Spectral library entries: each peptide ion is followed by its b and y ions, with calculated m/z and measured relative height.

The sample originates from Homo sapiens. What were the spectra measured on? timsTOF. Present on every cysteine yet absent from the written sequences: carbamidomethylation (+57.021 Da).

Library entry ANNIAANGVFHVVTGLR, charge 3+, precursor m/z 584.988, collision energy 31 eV
288.203: 222 (y(2))
300.130: 339 (b(3))
345.224: 270 (y(3))
391.238: 956 (y(7)++)
413.214: 407 (b(4))
446.272: 391 (y(4))
464.772: 584 (y(8)++)
484.251: 641 (b(5))
542.817: 496 (y(10)++)
545.341: 419 (y(5))
555.289: 218 (b(6))
599.838: 331 (y(11)++)
635.357: 762 (y(12)++)
644.409: 500 (y(6))
654.346: 137 (b(13)++)
669.331: 198 (b(7))
670.875: 1000 (y(13)++)
727.417: 323 (y(14)++)
733.381: 294 (b(15)++)
781.468: 512 (y(7))
784.439: 331 (y(15)++)
841.460: 149 (y(16)++)
928.536: 302 (y(8))
1084.626: 262 (y(10))
1198.669: 242 (y(11))
1340.743: 194 (y(13))

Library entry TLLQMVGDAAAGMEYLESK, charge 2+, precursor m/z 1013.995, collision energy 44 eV
328.223: 344 (b(3))
363.187: 644 (y(3))
456.282: 288 (b(4))
476.271: 575 (y(4))
587.322: 1000 (b(5))
639.335: 525 (y(5))
686.391: 337 (b(6))
743.412: 494 (b(7))
768.377: 538 (y(6))
858.439: 256 (b(8))
929.476: 269 (b(9))
956.439: 744 (y(8))
1000.513: 331 (b(10))
1027.476: 250 (y(9))
1071.550: 262 (b(11))
1098.514: 469 (y(10))
1169.551: 294 (y(11))
1259.612: 406 (b(13))
1284.578: 337 (y(12))
1341.599: 475 (y(13))
1440.667: 294 (y(14))
1571.708: 456 (y(15))
1664.802: 225 (b(16))

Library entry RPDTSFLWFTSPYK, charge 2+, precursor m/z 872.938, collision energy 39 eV
369.188: 740 (b(3))
407.229: 805 (y(3))
470.236: 480 (b(4))
494.261: 626 (y(4))
557.268: 829 (b(5))
595.309: 1000 (y(5))
704.336: 342 (b(6))
742.377: 577 (y(6))
817.420: 374 (b(7))
1041.540: 585 (y(8))
1150.568: 732 (b(9))
1251.616: 902 (b(10))
1275.641: 480 (y(10))
1338.648: 471 (b(11))
1588.768: 488 (y(13))

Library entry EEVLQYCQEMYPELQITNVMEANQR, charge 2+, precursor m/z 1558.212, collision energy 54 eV
417.220: 1000 (y(3))
488.258: 120 (y(4))
599.304: 335 (b(5))
617.300: 154 (y(5))
748.341: 215 (y(6))
762.367: 92 (b(6))
961.452: 120 (y(8))
1062.500: 259 (y(9))
1303.642: 178 (y(11))
1310.539: 151 (b(10))
1416.726: 89 (y(12))
1473.603: 160 (b(11))
1642.822: 178 (y(14))

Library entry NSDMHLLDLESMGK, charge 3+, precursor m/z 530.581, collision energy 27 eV
422.207: 364 (y(4))
503.268: 842 (y(9)++)
551.249: 538 (y(5))
637.318: 1000 (y(11)++)
664.333: 500 (y(6))
694.831: 576 (y(12)++)
738.347: 554 (y(13)++)
779.360: 185 (y(7))
892.444: 272 (y(8))
926.404: 326 (b(8))
1005.529: 321 (y(9))